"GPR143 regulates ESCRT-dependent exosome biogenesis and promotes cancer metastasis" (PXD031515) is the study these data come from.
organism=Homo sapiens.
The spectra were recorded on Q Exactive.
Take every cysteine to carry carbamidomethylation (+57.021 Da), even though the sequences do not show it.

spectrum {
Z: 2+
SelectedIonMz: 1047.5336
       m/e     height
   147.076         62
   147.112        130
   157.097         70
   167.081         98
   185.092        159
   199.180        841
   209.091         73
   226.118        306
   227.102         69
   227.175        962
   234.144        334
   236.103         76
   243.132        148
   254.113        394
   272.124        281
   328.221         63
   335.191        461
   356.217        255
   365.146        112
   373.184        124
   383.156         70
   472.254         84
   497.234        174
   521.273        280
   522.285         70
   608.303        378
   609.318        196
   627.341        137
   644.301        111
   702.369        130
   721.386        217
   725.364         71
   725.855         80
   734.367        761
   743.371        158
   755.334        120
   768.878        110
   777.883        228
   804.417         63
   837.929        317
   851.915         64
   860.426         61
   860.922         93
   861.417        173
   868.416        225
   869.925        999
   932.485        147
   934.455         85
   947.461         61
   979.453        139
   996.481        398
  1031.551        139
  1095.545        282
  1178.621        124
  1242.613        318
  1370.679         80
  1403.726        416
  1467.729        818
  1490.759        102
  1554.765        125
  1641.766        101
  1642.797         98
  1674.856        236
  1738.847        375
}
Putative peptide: LLEPSSPQFVQM[+15.9949]LSWTSK - very high
Mods: oxidation on M12
Molecular formula: C95H148N22O29S
Monoisotopic mass: 2093.0503 Da
Error: +1.1 ppm
Intensity explained: 93%
Cleavages seen: 15 of 17
From protein: Fanconi anemia group I protein (FANCI, Q9NVI1)
Residues: 995-1012
Order not fixed by the main ion series: P4-S5
Interpreted peaks:
m/z 147.112: y1
m/z 157.097: internal PS-CO
m/z 167.081: internal PS-H2O
m/z 185.092: internal PS
m/z 199.180: a2
m/z 209.091: internal EP-H2O
m/z 226.118: internal PQ
m/z 227.102: internal EP
m/z 227.175: b2
m/z 234.144: y2
m/z 243.132: internal LE
m/z 254.113: internal PSS-H2O
m/z 272.124: internal PSS
m/z 328.221: a3
m/z 335.191: y3
m/z 356.217: b3
m/z 373.184: internal PQF
m/z 472.254: internal PQFV
m/z 497.234: internal PSSPQ
m/z 521.273: y4
m/z 522.285: b5-H2O
m/z 608.303: y5
m/z 609.318: b6-H2O
m/z 627.341: b6
m/z 644.301: internal PSSPQF
m/z 702.369: y12-CH4SO 2+
m/z 721.386: y6
m/z 725.364: y12-H2O 2+
m/z 725.855: y12-NH3 2+
m/z 734.367: y12 2+
m/z 768.878: y13-H2O 2+
m/z 777.883: y13 2+
m/z 804.417: y7-CH4SO
m/z 837.929: y15-CH4SO 2+
m/z 860.922: y15-H2O 2+
m/z 861.417: y15-NH3 2+
m/z 868.416: y7
m/z 869.925: y15 2+
m/z 932.485: y8-CH4SO
m/z 934.455: y16 2+
m/z 979.453: y8-NH3
m/z 996.481: y8
m/z 1031.551: y9-CH4SO
m/z 1095.545: y9
m/z 1178.621: y10-CH4SO
m/z 1242.613: y10
m/z 1370.679: y11
m/z 1403.726: y12-CH4SO
m/z 1467.729: y12
m/z 1490.759: y13-CH4SO
m/z 1554.765: y13
m/z 1674.856: y15-CH4SO
m/z 1738.847: y15